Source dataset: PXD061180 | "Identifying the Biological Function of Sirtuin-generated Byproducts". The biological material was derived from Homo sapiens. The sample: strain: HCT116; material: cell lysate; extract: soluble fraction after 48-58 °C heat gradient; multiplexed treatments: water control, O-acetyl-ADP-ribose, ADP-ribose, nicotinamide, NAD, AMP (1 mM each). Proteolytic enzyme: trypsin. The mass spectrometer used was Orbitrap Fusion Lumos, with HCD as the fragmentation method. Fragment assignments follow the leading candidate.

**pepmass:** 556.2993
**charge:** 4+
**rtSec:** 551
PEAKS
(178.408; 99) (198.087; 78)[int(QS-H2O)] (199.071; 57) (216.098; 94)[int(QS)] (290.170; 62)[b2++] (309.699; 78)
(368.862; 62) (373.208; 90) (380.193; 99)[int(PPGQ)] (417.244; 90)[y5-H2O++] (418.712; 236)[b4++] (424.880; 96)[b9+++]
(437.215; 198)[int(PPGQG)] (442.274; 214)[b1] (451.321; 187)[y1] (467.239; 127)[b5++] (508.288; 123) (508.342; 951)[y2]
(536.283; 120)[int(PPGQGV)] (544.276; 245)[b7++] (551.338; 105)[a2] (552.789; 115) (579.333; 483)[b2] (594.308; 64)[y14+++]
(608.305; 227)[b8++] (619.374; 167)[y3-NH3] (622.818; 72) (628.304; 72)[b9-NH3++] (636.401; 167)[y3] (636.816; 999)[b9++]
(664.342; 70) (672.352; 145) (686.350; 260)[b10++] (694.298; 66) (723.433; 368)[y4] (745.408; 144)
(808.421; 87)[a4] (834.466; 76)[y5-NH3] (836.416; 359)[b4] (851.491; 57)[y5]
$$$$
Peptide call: (tmtpro)-HHPC(cam)PPGQGVQSQGK(tmtpro)
ID confidence: near certain, 99%
Chemical formula: C83[13C]14H154N26[15N]4O27S
Mass error: +0.4 ppm
Bond coverage: 12 of 14
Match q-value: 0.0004
Protein match: Tumor necrosis factor receptor superfamily member 18 (TNFRSF18, Q9Y5U5)
Protein positions: 91-105
Observed mass: 2221.168 Da